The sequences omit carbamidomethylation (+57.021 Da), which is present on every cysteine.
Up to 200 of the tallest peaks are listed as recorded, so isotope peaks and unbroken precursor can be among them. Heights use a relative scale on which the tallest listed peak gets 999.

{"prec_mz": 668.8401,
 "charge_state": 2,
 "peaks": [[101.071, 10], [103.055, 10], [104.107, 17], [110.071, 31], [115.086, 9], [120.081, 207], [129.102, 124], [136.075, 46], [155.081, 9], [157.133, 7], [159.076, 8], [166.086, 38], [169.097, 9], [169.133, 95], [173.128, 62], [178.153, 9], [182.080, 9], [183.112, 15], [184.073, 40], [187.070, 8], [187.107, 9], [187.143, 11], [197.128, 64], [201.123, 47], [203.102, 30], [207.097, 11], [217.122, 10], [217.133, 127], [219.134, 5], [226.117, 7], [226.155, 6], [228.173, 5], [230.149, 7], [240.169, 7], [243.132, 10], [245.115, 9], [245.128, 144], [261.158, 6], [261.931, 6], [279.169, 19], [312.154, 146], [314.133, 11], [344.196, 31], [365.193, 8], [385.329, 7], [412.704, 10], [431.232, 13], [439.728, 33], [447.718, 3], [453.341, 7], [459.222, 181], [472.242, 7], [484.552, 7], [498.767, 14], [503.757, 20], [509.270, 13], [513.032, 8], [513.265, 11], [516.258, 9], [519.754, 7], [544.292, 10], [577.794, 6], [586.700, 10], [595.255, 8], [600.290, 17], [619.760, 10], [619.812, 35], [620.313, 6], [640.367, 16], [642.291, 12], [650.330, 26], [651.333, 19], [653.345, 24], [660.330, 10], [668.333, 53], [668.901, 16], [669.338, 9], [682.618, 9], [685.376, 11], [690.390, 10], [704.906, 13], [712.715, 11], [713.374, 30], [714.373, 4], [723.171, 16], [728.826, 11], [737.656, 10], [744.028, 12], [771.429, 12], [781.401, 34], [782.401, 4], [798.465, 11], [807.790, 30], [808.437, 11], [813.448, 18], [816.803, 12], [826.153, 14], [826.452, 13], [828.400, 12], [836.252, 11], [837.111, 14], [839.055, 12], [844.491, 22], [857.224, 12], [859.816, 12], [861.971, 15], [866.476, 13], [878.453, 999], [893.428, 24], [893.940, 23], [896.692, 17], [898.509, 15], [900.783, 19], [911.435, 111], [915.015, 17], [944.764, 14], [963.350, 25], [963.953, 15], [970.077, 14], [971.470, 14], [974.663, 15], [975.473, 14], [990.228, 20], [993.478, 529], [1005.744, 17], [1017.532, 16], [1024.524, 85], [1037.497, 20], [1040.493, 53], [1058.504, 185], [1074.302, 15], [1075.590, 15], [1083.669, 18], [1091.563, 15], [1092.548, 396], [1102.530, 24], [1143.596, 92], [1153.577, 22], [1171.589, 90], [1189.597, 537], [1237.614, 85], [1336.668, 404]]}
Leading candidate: FPVDPQRMSIF (very high)
Modifications: none
Theoretical neutral mass: 1335.6645 Da
Error: +0.8 ppm
Explained intensity: 72%
Bonds covered: 9 of 10
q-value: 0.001
Measured neutral mass: 1335.666 Da
Residues whose order the peaks leave open: R7-M8
Annotation: 166.086 y1, 279.169 y2, 653.345 y5, 781.401 y6, 878.453 y7, 439.728 y7²⁺, 993.478 y8, 1092.548 y9, 1189.597 y10, 245.128 b2, 344.196 b3, 459.222 b4, 971.470 b8, 1058.504 b9, 1171.589 b10, 261.158 y2-H2O, 975.473 y8-H2O, 1040.493 b9-H2O, 1153.577 b10-H2O, 217.133 a2, 1143.596 a10, 660.330 precursor-NH3²⁺, 1336.668 precursor, 169.133 int PV-CO, 173.128 int SI-CO, 183.112 int SI-H2O, 197.128 int PV, 201.123 int SI, 226.117 int PQ, 312.154 int PVD, 600.290 int PQRMS, 713.374 int PQRMSI, 101.071 immonium Q, 120.081 immonium F, 714.373 int PQRMSI M+1, 782.401 y6 M+1

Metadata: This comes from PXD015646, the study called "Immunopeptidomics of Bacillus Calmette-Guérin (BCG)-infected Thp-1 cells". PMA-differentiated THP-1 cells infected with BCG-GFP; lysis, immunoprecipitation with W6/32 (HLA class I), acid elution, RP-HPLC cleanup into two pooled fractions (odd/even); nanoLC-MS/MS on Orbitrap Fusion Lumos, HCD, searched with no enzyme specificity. Sample conditions: organism: Homo sapiens infected with Mycobacterium bovis BCG; strain: THP-1; material: macrophage-like cells (PMA-differentiated); treatment: infection with BCG-GFP; extract: HLA class I-bound peptides (W6/32 immunoprecipitation); fraction: pooled even HPLC fractions. No protease was added before measurement. Note that the instrument was Orbitrap Fusion Lumos.